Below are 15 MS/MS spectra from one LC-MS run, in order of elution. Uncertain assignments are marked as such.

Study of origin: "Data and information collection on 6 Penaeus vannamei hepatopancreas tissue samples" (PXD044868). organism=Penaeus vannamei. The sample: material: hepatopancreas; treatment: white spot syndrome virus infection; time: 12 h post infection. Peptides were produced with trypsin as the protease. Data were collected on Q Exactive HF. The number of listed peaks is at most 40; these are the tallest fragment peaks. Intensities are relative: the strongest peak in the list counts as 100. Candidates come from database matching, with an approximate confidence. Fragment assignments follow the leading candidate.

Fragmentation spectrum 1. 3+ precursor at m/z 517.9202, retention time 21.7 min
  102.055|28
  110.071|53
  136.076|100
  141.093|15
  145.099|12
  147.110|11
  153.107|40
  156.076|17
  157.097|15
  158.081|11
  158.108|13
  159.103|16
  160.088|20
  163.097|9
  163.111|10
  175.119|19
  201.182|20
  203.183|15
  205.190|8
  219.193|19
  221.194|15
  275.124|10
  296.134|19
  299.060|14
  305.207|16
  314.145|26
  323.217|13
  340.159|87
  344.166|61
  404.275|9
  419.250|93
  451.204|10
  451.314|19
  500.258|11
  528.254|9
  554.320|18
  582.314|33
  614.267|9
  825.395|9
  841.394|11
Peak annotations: {"314.145": "y3", "451.204": "y4", "614.267": "y5", "841.394": "y8", "419.250": "b1", "582.314": "b2", "825.395": "b5", "296.134": "y3-H2O", "554.320": "a2", "275.124": "int. HH", "102.055": "imm. E", "110.071": "imm. H", "136.076": "imm. Y"}
First choice: (itraq8)-NYEGGIYHHTG
Est. probability: 0.99
Other possibilities: none found
Chemical formula: C62[13C]7H98N19[15N]O21 | Precursor error: -2.1 ppm | Explained intensity: 44% | Observed mass: 1550.739 Da | Order taken from the database: H9-G11

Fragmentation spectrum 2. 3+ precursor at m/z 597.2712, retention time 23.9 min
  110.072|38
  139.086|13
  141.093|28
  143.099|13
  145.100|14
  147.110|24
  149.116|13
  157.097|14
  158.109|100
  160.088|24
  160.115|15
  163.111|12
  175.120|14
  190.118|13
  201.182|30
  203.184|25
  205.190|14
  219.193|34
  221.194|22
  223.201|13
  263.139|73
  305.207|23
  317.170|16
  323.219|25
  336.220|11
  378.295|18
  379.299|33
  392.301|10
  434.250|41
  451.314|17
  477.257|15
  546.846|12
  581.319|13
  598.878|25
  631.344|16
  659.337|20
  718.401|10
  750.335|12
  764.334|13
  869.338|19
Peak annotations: {"263.139": "y2", "869.338": "b4", "764.334": "b10 2+", "110.072": "imm. H"}
First choice: (itraq8)-C(cam)EC(cam)DPNRPGHPF
Est. probability: 0.25
Other possibilities: none found
Observed mass: 1788.792 Da

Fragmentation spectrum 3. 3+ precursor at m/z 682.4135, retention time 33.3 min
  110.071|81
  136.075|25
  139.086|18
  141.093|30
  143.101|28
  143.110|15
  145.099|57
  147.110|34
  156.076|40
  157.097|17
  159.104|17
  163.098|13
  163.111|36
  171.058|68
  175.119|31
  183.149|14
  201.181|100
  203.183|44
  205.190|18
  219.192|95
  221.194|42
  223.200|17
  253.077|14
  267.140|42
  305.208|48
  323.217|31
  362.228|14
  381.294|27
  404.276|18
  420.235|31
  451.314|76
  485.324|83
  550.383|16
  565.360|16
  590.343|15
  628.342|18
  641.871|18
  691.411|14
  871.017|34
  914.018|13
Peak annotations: {"451.314": "y1", "565.360": "y2", "641.871": "b6 2+", "691.411": "b7 2+"}
First choice: (itraq8)-SSELK(itraq8)EVVNK(itraq8)
Est. probability: 0.55
Other possibilities: none found
Observed mass: 2044.219 Da

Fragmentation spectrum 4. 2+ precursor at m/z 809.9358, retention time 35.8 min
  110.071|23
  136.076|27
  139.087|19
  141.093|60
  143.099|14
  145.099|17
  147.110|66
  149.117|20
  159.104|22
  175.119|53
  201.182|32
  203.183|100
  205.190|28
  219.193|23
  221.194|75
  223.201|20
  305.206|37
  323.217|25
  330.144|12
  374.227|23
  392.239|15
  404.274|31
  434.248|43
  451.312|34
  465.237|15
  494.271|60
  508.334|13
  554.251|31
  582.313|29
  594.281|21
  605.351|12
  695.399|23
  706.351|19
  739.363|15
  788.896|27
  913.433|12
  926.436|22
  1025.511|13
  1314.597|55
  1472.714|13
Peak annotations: {"451.312": "y1", "508.334": "y2", "392.239": "y4 2+", "434.248": "b1"}
First choice: (itraq8)-EWSEQFGK(itraq8)
Est. probability: 0.50
Other possibilities: none found
Observed mass: 1617.857 Da

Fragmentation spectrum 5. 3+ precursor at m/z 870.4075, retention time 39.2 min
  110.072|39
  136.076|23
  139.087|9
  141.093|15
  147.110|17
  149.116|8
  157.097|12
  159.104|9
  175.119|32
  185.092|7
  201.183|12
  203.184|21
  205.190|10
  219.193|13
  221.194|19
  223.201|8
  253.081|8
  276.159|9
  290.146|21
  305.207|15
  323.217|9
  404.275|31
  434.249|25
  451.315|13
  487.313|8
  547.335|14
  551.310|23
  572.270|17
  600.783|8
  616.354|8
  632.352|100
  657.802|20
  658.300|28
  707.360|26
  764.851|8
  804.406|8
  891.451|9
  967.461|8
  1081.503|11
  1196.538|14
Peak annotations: {"175.119": "y1", "632.352": "y5", "804.406": "y7", "967.461": "y8", "1081.503": "y9", "1196.538": "y10", "434.249": "b1", "547.335": "b2", "707.360": "b3", "891.451": "b5", "572.270": "b7 2+", "600.783": "b8 2+", "657.802": "b9 2+", "764.851": "b11 2+", "157.097": "int. PS-CO", "185.092": "int. PS", "110.072": "imm. H", "136.076": "imm. Y", "658.300": "b9 2+ M+1"}
First choice: (itraq8)-ELC(cam)PSHDGNVN(deam)NYGDPFNVR
Est. probability: 0.90
Other possibilities: none found
Chemical formula: C104[13C]7H165N32[15N]O38S | Precursor error: +3.4 ppm | Explained intensity: 59% | Observed mass: 2608.201 Da | Order taken from the database: P4-S5, H6-D7, G14-D15, P16-V19

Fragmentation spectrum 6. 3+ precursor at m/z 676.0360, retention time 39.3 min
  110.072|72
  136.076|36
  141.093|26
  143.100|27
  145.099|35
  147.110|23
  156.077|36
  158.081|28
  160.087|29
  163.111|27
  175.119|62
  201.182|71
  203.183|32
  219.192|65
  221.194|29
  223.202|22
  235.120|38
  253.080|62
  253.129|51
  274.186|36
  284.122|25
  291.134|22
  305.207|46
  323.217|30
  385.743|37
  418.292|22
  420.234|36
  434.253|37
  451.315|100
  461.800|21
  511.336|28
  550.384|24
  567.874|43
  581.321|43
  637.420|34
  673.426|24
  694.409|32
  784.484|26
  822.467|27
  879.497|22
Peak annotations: {"451.315": "y1", "550.384": "y2", "637.420": "y3", "784.484": "y4", "434.253": "b1", "581.321": "b2", "694.409": "b3", "822.467": "b4", "879.497": "b5"}
First choice: (itraq8)-EFIQGM(ox)SQFSVK(itraq8) as its M+1 isotope
Est. probability: 0.98
Other possibilities: none found
Chemical formula: C77[13C]14H145N21[15N]2O26S | Explained intensity: 23% | Observed mass: 2025.086 Da (M+1 peak) | Order taken from the database: M6-Q8

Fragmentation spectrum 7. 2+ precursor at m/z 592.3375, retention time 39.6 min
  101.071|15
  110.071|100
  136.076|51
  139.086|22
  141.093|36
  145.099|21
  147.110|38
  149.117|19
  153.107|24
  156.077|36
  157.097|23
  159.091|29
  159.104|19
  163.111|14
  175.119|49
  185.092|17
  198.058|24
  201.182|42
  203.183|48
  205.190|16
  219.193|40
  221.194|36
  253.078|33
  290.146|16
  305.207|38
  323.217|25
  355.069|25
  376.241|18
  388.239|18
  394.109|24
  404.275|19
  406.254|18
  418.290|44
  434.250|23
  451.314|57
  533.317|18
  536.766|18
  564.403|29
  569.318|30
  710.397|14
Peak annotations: {"451.314": "y1", "564.403": "y2", "394.109": "b3"}
First choice: M(ox)MDLLLK(itraq8)
Est. probability: 0.25
Other possibilities: MM(ox)DLLLK(itraq8) (prob. 0.15)
The site of the modification is ambiguous.
Observed mass: 1182.660 Da

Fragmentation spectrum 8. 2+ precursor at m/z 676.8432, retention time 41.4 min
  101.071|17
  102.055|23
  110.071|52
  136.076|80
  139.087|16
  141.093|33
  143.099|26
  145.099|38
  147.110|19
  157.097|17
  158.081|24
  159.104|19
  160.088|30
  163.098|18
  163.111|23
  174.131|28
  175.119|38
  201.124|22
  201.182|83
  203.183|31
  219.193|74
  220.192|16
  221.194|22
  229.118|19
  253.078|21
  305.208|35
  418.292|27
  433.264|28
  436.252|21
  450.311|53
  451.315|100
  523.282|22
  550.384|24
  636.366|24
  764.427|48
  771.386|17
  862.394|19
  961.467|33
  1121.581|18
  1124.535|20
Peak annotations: {"433.264": "b1", "862.394": "b5", "961.467": "b6", "1124.535": "b7", "101.071": "imm. Q", "136.076": "imm. Y"}
First choice: (itraq8)-QGPDC(cam)VYIP
Est. probability: 0.45
Other possibilities: none found
Observed mass: 1351.672 Da

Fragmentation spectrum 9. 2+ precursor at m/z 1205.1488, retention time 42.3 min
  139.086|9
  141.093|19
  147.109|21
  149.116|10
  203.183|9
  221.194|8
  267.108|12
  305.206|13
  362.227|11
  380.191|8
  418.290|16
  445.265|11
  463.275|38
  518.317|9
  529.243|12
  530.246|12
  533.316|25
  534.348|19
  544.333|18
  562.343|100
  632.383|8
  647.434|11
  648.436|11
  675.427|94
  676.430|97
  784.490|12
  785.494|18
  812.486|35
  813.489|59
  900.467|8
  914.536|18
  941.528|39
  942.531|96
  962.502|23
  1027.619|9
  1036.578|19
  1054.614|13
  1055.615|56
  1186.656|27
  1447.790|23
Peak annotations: {"1036.578": "y9", "1447.790": "y13", "418.290": "b1", "533.316": "b2", "632.383": "b3", "962.502": "b6"}
First choice: (itraq8)-IDVTNDPSVQPPISEQIPR
Est. probability: 0.75
Other possibilities: none found
Observed mass: 2408.283 Da

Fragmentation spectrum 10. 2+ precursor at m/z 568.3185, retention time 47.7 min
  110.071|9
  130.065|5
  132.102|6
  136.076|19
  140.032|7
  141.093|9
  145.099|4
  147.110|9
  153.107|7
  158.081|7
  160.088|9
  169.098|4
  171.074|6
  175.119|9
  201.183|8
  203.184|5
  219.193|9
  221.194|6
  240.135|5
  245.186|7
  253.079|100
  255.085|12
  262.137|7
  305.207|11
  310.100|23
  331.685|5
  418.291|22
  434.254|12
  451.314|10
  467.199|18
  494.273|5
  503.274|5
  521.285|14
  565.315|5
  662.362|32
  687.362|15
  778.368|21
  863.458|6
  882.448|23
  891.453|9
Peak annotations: {"132.102": "y1", "245.186": "y2", "434.254": "b1", "521.285": "b2", "778.368": "b4", "891.453": "b5", "503.274": "b2-H2O", "863.458": "a5"}
First choice: (itraq8)-ESPC(cam)ILL
Est. probability: 0.75
Other possibilities: none found
Observed mass: 1134.622 Da

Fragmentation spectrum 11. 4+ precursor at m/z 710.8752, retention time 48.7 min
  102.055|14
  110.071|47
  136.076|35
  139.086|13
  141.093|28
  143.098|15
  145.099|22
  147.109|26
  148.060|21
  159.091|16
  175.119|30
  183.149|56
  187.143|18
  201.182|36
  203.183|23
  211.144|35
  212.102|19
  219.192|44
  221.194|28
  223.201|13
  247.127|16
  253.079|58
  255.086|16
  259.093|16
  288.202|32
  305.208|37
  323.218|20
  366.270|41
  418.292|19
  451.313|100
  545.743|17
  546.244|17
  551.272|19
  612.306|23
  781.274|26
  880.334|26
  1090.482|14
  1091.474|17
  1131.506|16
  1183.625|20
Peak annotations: {"175.119": "y1", "288.202": "y2", "1183.625": "y10", "551.272": "b2", "102.055": "imm. E"}
First choice: (itraq8)-MDISEEDTK(itraq8)PIQDELEAIR
Est. probability: 0.40
Other possibilities: none found
Observed mass: 2839.472 Da

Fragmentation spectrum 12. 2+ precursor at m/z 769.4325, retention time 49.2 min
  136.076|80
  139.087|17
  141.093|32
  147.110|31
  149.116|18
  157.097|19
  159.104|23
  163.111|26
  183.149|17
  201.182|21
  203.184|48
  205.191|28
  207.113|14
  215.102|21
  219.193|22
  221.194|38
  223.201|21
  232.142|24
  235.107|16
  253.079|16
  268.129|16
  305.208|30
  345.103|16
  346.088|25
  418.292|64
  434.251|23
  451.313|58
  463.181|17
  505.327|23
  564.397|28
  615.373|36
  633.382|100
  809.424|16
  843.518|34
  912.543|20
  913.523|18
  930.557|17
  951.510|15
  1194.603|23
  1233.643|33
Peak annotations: {"232.142": "y2", "434.251": "b1", "951.510": "b5"}
First choice: (itraq8)-EEFQLIIEGR
Est. probability: 0.35
Other possibilities: none found
Observed mass: 1536.850 Da

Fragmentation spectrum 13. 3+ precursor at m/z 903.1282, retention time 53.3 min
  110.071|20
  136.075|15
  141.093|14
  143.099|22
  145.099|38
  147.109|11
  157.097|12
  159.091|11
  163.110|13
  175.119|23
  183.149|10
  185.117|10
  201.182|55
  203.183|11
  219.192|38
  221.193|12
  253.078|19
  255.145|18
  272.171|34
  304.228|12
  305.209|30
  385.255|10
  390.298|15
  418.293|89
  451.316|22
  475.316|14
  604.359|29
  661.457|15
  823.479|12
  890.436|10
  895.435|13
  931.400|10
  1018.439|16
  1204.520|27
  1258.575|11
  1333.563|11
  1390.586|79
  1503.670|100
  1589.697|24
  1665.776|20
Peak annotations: {"175.119": "y1", "110.071": "imm. H"}
First choice: (itraq8)-HELNIEAPLQPTEC(cam)FGPFFR as its M+1 isotope
Est. probability: 0.60
Other possibilities: (itraq8)-HQGSFPEGC(cam)QVFSIISENIPR as its M+1 isotope (prob. 0.10)
The evidence is split between these peptides.
Observed mass: 2706.363 Da (M+1 peak)

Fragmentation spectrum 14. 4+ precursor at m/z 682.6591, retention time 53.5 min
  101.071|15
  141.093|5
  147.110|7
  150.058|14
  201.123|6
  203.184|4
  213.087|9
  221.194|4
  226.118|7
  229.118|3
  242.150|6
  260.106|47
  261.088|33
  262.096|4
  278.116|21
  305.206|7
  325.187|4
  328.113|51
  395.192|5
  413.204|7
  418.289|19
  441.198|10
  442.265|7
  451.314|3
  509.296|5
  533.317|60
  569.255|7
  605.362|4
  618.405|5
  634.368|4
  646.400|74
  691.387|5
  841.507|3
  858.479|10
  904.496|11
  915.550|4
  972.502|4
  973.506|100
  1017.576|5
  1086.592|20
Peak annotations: {"442.265": "y5", "634.368": "b3", "691.387": "b4", "904.496": "b6", "1017.576": "b7"}
First choice: (itraq8)-TVEGVNIIGLAPAISNK(itraq8)PGAVV
Est. probability: 0.60
Other possibilities: none found
Observed mass: 2726.607 Da

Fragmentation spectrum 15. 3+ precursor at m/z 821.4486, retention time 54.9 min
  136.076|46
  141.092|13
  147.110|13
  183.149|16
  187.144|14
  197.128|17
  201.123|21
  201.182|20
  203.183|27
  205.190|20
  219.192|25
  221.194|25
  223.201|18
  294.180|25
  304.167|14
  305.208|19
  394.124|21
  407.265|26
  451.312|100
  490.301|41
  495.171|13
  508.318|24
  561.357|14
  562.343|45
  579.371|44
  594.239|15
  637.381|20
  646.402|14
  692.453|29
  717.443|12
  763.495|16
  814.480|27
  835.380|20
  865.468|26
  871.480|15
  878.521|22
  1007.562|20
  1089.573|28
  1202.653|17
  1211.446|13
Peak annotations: {"451.312": "y1", "579.371": "y2", "692.453": "y3", "763.495": "y4", "878.521": "y5", "1007.562": "y6", "814.480": "y12 2+", "201.123": "b2", "594.239": "b5", "835.380": "b7", "562.343": "y2-NH3", "197.128": "int. PV", "294.180": "int. PPV", "394.124": "int. YDD", "407.265": "int. PPVL", "495.171": "int. TYDD", "136.076": "imm. Y"}
First choice: VTYDDIQPPVLTIEDALQK(itraq8)
Est. probability: 0.99
Other possibilities: none found
Chemical formula: C104[13C]7H180N25[15N]O36 | Precursor error: -0.8 ppm | Explained intensity: 53% | Observed mass: 2461.324 Da | Order taken from the database: V1-T2, Y3-D5, I6-Q7, P8-I13